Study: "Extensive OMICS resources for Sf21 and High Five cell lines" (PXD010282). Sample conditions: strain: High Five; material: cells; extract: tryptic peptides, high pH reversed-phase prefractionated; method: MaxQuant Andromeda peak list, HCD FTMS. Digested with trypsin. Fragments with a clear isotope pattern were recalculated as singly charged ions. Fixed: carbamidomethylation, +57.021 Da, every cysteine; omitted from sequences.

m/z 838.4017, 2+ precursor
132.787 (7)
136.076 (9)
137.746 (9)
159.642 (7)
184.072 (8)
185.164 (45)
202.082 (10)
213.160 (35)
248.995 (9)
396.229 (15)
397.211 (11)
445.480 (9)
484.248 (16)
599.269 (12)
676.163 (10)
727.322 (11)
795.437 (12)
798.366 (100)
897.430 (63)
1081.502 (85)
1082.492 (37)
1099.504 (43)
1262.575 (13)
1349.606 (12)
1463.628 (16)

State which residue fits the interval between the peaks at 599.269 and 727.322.
The step is 128.053; glutamine (Q) has residue mass 128.059 and matches it.

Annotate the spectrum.
397.211 -> y3 +SYK | 484.248 -> y4 +S | 599.269 -> y5 +D | 727.322 -> y6 +Q | 798.366 -> y7 +A | 897.430 -> y8 +V | 1099.504 -> y9 +W(ox) | 1262.575 -> y10 +Y | 1349.606 -> y11 +S | 1463.628 -> y12 +N | 213.160 -> b2 +VL | 1081.502 -> y9-H2O | 1082.492 -> y9-NH3 | 396.229 -> b4-H2O | 185.164 -> a2 | 184.072 -> internal NS-H2O | 202.082 -> internal NS | 136.076 -> Imm-Y

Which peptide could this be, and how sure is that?
VLNSYW(ox)VAQDSSYK
Chance of being right: 0.90

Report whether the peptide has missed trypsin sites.
The peptide contains none.